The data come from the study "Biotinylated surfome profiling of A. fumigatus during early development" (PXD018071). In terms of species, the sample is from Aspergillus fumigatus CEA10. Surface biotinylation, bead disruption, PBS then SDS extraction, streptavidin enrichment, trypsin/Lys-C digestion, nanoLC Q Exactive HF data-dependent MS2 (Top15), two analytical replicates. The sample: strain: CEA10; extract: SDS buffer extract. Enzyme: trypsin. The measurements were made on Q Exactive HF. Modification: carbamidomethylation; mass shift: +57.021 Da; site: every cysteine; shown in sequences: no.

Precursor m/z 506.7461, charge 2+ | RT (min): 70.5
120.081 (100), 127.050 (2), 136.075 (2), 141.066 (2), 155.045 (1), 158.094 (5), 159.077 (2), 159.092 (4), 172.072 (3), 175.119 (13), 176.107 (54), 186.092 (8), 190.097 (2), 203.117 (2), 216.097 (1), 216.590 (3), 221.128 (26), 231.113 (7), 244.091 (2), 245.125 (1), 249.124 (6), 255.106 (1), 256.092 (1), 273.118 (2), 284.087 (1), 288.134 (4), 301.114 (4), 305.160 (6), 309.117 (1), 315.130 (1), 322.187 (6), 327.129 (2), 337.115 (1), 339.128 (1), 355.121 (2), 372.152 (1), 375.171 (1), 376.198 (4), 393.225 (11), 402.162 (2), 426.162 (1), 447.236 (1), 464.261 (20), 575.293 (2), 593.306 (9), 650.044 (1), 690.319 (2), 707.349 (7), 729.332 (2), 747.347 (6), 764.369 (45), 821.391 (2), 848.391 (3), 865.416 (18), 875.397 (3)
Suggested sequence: FTGNEAAFR - 99%
Mods: none; Monoisotopic mass: 1011.4774 Da; Protein match: Hyaluronan/mRNA-binding protein domain-containing protein (KXV57_006354, A0A229WMU7); Species: Aspergillus fumigatus; Precursor neutral mass: 1011.478 Da; Order taken from the database: none
Fragment ions:
120.081 → immonium F
141.066 → int. TG-H2O
158.094 → y1-NH3
159.077 → int. TG
172.072 → int. GN
175.119 → y1
216.097 → int. NE-CO
221.128 → a2
231.113 → b2-H2O
244.091 → int. NE
249.124 → b2
255.106 → int. TGN-H2O
273.118 → int. TGN
288.134 → b3-H2O
301.114 → int. GNE
305.160 → y2-NH3
315.130 → int. NEA
322.187 → y2
372.152 → int. GNEA
376.198 → y3-NH3
393.225 → y3
402.162 → int. TGNE
447.236 → y4-NH3
464.261 → y4
575.293 → y5-H2O
593.306 → y5
690.319 → y6-NH3
707.349 → y6
747.347 → y7-NH3
764.369 → y7
848.391 → y8-NH3
865.416 → y8